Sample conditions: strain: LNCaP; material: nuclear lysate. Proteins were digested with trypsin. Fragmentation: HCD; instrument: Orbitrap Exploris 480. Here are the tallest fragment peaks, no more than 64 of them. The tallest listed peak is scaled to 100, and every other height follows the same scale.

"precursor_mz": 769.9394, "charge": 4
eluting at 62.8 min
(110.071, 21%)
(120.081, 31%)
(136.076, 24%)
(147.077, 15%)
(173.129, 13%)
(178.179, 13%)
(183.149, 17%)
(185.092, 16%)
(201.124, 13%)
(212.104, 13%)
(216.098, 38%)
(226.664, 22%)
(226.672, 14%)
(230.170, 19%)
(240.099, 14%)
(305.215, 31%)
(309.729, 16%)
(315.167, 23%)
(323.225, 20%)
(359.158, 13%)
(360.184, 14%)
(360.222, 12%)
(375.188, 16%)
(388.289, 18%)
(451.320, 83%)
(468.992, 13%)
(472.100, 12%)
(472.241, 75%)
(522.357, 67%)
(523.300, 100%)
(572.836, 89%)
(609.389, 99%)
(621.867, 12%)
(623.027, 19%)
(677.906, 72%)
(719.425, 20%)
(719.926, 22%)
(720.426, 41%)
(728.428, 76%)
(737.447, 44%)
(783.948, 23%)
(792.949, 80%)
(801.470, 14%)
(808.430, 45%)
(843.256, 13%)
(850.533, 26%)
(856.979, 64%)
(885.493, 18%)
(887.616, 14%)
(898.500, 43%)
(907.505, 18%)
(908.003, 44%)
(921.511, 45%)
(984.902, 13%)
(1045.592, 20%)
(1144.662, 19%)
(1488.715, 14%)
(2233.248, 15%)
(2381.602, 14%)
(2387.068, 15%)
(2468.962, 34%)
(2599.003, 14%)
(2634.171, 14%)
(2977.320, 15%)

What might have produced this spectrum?
(tmtpro)-VALRGEDVPLTEQTVSQVLQSAK(tmtpro) (near certain, 99%)

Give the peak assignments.
173.129 int TV-CO | 201.124 int TV | 216.098 int SQ | 305.215 tag ion | 315.167 int VSQ | 359.158 int TEQ | 360.222 y4-H2O 2+ | 451.320 y1 | 472.241 int LTEQ | 522.357 y2 | 523.300 b7 2+ | 572.836 b8 2+ | 609.389 y3 | 677.906 b10 2+ | 720.426 y4-NH3 | 728.428 b11 2+ | 737.447 y4 | 783.948 b12-H2O 2+ | 792.949 b12 2+ | 850.533 y5 | 856.979 b13 2+ | 898.500 b14-H2O 2+ | 907.505 b14 2+ | 1045.592 b7 | 1144.662 b8

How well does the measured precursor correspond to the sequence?
m/z (calc) = 769.9429; error = -4.6 ppm.

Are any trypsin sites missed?
Yes, 1; the enzyme did not cut after R4.